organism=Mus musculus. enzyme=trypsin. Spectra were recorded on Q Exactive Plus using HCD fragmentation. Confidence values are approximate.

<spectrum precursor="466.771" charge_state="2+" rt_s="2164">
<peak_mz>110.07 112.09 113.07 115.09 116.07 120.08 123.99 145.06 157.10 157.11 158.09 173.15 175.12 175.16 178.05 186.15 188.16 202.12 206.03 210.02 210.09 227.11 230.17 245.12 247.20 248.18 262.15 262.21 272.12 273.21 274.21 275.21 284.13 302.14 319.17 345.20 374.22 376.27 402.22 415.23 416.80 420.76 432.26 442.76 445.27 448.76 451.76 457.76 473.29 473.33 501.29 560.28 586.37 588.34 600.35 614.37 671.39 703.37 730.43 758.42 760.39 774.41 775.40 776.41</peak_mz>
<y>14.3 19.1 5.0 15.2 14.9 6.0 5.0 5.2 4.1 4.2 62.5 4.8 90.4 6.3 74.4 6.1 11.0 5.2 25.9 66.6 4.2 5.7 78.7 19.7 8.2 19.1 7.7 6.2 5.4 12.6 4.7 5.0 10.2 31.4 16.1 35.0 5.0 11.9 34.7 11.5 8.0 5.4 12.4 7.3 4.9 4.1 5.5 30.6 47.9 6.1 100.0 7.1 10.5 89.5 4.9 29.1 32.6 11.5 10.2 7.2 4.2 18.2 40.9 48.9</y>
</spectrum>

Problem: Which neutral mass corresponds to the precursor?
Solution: Neutral mass: 931.527 Da; formula: (m/z − 1.00728) × 2.

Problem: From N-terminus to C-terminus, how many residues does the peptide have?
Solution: Peptide length = 7 residues.

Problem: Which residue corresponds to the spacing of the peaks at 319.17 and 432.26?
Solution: Here the gap is 113.09, a match for leucine or isoleucine (L/I) with its residue mass of 113.08.

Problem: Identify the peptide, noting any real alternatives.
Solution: [TMT6plex]-DGVIGSR (confidence 0.99)

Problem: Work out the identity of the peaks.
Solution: b3 at 501.29, y1 at 175.12, y6 at 588.34, tag ion at 230.17, y1-NH3 at 158.09, a3 at 473.29, b1 at 345.20, b2 at 402.22, b5 at 671.39, y3-NH3 at 302.14, p-H2O^2 at 457.76, b4 at 614.37, y2-NH3 at 245.12, immonium R-NH3 at 112.09, y3 at 319.17, y4 at 432.26, y4-NH3 at 415.23, a4 at 586.37, a6 at 730.43, y2 at 262.15, b6 at 758.42, internal GS at 145.06, a2 at 374.22, y1-H2O at 157.11, internal GV at 157.10

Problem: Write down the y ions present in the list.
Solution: y1, y2, y3, y4 and y6.

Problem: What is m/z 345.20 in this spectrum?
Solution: At m/z 345.20 the ion is b1, which denotes the first residue (D), charge 1+.

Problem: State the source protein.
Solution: Ribosomal RNA processing protein 1 homolog B (Rrp1b, Q91YK2), residues 268 to 274; it is shared, with other genes numbering 1.

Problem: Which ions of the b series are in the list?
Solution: b1, b2, b3, b4, b5 and b6.